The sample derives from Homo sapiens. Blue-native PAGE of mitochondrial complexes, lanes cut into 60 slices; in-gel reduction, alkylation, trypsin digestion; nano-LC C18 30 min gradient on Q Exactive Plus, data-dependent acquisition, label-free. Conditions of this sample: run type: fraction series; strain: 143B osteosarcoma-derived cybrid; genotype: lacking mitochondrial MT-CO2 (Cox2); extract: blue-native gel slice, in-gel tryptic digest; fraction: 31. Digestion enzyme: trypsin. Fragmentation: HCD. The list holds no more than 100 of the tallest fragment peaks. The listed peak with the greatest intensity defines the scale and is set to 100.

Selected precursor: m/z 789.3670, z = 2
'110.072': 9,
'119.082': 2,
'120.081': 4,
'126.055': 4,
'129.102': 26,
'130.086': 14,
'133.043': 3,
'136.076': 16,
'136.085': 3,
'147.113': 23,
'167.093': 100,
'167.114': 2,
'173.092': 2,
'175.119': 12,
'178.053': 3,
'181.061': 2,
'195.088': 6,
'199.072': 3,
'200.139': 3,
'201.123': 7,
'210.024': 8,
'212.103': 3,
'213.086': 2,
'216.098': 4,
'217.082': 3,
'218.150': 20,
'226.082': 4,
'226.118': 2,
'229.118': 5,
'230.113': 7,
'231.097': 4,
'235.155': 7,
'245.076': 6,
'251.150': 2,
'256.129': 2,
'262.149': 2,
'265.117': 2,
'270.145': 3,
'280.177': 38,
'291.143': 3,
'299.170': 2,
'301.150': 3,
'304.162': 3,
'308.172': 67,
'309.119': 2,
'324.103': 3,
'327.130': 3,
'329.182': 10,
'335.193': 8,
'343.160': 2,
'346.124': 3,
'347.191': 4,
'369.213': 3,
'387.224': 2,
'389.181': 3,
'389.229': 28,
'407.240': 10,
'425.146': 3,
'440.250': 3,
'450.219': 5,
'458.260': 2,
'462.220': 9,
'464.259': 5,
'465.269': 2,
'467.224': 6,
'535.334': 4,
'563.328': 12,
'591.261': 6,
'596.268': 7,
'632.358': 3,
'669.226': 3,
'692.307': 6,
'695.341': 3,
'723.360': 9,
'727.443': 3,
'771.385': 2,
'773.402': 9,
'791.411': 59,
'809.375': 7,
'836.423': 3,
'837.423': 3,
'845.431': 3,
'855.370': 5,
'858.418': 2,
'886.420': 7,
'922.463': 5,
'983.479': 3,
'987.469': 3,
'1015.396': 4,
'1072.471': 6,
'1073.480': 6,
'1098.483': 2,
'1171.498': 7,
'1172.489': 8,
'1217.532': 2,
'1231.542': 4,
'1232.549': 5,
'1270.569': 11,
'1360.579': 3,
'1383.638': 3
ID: H(cam)LVGVC(cam)YTEDEAK (confidence 0.55); alternatively (cam)-HLVGVC(cam)YTEDEAK (confidence 0.30)
Organism: Homo sapiens
Assignments for the leading candidate: {"147.113": "y1+", "218.150": "y2+", "347.191": "y3+", "462.220": "y4+", "591.261": "y5+", "692.307": "y6+", "855.370": "y7+", "1015.396": "y8+", "1171.498": "y10+", "1270.569": "y11+", "1383.638": "y12+", "308.172": "b2+", "407.240": "b3+", "464.259": "b4+", "563.328": "b5+", "723.360": "b6+", "886.420": "b7+", "987.469": "b8+", "1231.542": "b10+", "1360.579": "b11+", "129.102": "y1-H2O+", "130.086": "y1-NH3+", "200.139": "y2-H2O+", "201.123": "y2-NH3+", "329.182": "y3-H2O+", "389.229": "b3-H2O+", "167.093": "a1+", "280.177": "a2+", "535.334": "a5+", "213.086": "int TE-H2O", "217.082": "int ED-CO", "231.097": "int TE", "245.076": "int ED", "265.117": "int YT", "324.103": "int C(cam)Y", "346.124": "int TED", "425.146": "int C(cam)YT", "110.072": "immonium H", "133.043": "immonium C(cam)", "136.076": "immonium Y", "1232.549": "b10+ 13C"}